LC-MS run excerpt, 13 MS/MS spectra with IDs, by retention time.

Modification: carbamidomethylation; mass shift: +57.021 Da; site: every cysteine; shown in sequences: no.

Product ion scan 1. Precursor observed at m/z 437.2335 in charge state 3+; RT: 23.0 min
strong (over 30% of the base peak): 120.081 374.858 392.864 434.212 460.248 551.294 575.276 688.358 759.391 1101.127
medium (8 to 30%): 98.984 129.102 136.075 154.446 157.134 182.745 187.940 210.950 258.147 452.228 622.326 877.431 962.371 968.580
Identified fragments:
ion	m/z
y5	460.248
y6 +D	575.276
y7 +L	688.358
y8 +A	759.391
b5	452.228
b6 +V	551.294
b7 +A	622.326
y1-18	129.102
y3-17	258.147
b5-18	434.212
Proposed peptide: HGAVSVALDANGAK
Probability: 90%

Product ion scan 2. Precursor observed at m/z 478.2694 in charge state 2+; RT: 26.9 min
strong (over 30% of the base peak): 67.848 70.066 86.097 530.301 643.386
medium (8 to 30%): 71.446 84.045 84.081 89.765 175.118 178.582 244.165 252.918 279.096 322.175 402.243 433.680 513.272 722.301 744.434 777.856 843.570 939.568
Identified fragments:
ion	m/z
y1 +R	175.118
y3 +NL	402.243
y4 +Q	530.301
y5 +L	643.386
y6 +T	744.434
y4-17	513.272
P immonium	70.066
Q-17 immonium	84.045
L/I immonium	86.097
Proposed peptide: NPTLQNLR
Probability: 99%

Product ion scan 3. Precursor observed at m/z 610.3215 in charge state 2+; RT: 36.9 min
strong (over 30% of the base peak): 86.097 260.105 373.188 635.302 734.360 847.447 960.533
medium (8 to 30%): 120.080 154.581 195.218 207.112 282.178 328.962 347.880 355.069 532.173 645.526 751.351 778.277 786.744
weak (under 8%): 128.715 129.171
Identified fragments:
ion	m/z
y7	635.302
y8 +V	734.360
y9 +I	847.447
y10 +I	960.533
b2 +VC	260.105
b3 +I	373.188
L/I immonium	86.097
Proposed peptide: VCIIVGETGSGK
Probability: 90%

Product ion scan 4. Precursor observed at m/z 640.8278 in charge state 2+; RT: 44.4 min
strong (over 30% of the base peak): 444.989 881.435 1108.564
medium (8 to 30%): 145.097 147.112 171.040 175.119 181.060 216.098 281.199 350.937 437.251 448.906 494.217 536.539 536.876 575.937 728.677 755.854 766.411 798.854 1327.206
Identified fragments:
ion	m/z
y1 +R	175.119
y3 +YV	437.251
y6 +SEI	766.411
y7 +D	881.435
y10 +GGL	1108.564
a2	145.097
internal TGG	216.098
Proposed peptide: ATGGLDSEIYVR
Probability: 90%

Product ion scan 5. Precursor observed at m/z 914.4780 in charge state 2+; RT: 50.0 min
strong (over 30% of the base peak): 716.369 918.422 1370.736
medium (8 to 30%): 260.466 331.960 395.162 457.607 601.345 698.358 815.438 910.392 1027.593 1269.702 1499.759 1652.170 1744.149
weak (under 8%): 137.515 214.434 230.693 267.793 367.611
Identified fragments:
ion	m/z
y5	601.345
y6 +D	716.369
y7 +V	815.438
y9 +IV	1027.593
y11 +NQ	1269.702
y12 +T	1370.736
y13 +E	1499.759
y6-18	698.358
Proposed peptide: LNTETNQIVVDQIGQR
Probability: 90%

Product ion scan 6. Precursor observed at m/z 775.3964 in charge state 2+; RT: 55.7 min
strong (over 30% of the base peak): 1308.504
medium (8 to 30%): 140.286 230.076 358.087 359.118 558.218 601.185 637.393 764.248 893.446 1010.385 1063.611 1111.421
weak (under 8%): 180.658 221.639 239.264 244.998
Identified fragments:
ion	m/z
y5	637.393
y9	1063.611
b2 +ND	230.076
b3 +E	359.118
b5 +QA	558.218
Proposed peptide: NDEQAQQVYTLLK
Probability: 90%

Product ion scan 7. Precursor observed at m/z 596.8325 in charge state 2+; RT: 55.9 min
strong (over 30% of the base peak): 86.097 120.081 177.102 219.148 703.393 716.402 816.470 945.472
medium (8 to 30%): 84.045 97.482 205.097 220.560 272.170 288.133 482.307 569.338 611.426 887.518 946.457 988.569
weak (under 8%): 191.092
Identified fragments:
ion	m/z
y6	703.393
y7 +L	816.470
y8 +A	887.518
y9 +T	988.569
b2 +GF	205.097
b3-18	288.133
a2	177.102
E-18 immonium	84.045
L/I immonium	86.097
F immonium	120.081
Proposed peptide: GFTALNTLVEK
Probability: 90%

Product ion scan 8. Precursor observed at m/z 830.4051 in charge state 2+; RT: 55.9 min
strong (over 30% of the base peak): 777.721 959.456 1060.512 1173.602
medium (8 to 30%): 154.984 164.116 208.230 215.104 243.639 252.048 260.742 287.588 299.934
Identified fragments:
ion	m/z
y8	959.456
y9 +T	1060.512
y10 +L	1173.602
b2 +VD	215.104
Proposed peptide: VDNSALTGECDPLLR
Probability: 90%

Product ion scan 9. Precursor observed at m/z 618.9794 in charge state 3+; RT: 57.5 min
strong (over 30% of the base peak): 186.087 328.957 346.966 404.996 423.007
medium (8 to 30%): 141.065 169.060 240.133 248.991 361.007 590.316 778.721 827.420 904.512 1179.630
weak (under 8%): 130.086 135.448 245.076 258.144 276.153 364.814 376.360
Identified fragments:
ion	m/z
y2 +EK	276.153
y7	827.420
y11	1179.630
y11^2+	590.316
b2 +AN	186.087
y1-17	130.086
y2-18	258.144
b2-17	169.060
internal PAA	240.133
Proposed peptide: ANVDEFPAAIHIVSDEK
Probability: 90%

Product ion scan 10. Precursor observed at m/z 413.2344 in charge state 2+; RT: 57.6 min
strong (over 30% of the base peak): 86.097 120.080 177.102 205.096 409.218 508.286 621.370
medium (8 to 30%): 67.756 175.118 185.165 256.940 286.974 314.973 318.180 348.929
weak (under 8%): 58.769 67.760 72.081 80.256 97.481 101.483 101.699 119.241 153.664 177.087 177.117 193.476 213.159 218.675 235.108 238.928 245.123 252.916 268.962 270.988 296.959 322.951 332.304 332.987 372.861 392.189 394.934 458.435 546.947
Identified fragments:
ion	m/z
y1 +R	175.118
y3 +FS	409.218
y4 +V	508.286
y5 +L	621.370
b2 +GF	205.096
b3 +L	318.180
y2-17	245.123
y3-17	392.189
a2	177.102
internal LV-28	185.165
internal LV	213.159
internal FS	235.108
V immonium	72.081
L/I immonium	86.097
F immonium	120.080
Proposed peptide: GFLVFSR
Probability: 90%

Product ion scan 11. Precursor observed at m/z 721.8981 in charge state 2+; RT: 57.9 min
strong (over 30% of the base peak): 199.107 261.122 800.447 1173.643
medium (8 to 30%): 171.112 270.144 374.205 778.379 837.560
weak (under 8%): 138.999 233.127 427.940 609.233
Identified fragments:
ion	m/z
y7	800.447
y10 +PYI	1173.643
b2 +TP	199.107
b3 +A	270.144
a2	171.112
internal PY-28	233.127
internal PY	261.122
internal PYI	374.205
Proposed peptide: TPAPYIPTELNVK
Probability: 90%

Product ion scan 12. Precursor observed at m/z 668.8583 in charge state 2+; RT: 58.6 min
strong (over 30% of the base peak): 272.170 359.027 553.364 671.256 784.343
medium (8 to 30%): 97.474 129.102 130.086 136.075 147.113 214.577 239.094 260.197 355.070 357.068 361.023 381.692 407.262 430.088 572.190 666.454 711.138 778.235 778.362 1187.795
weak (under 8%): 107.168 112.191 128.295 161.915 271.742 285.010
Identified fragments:
ion	m/z
y1 +K	147.113
y2 +L	260.197
y5 +PPV	553.364
y6 +I	666.454
b4	572.190
b5 +V	671.256
b6 +I	784.343
y1-18	129.102
y1-17	130.086
internal VIPP	407.262
Y immonium	136.075
Proposed peptide: (-17.03)-QCYHVIPPVLK
Probability: 99%

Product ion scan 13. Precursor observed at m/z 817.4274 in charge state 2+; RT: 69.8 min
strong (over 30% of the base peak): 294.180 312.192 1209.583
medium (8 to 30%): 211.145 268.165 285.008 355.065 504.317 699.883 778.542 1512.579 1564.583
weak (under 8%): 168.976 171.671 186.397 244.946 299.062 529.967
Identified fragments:
ion	m/z
y2 +FK	294.180
y4 +PI	504.317
y10	1209.583
b2 +LP	211.145
b3 +T	312.192
Proposed peptide: LPTIPSDENYPIFK
Probability: 90%

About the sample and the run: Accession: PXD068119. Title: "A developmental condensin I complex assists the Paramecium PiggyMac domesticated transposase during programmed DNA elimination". The biological source of the sample is Paramecium tetraurelia. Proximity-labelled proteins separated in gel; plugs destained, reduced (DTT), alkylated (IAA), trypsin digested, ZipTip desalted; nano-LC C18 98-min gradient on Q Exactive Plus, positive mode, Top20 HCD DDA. Peptides were produced with trypsin as the protease.